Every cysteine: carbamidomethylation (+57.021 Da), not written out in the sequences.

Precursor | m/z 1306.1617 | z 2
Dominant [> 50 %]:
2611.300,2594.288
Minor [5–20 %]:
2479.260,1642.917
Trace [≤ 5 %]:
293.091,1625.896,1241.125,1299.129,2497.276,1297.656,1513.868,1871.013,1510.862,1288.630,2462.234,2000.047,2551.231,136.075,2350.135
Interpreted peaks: 1513.868 y13 | 1642.917 y14 | 1871.013 y16 | 2000.047 y17 | 2479.260 b21 | 1625.896 y14-17 | 2462.234 b21-17 | 1297.656 precursor-17^2+ | 2611.300 precursor
Interpretation: (-17.03)-QELEEELDEAVERSLQSILRKN [uncertain, 60%]
Measured neutral mass: 2610.309 Da

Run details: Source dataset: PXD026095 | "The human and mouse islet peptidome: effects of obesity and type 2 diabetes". The study's record names Homo sapiens and Mus musculus. Digestion protocol: none (no protease). MS/MS acquired on Q Exactive.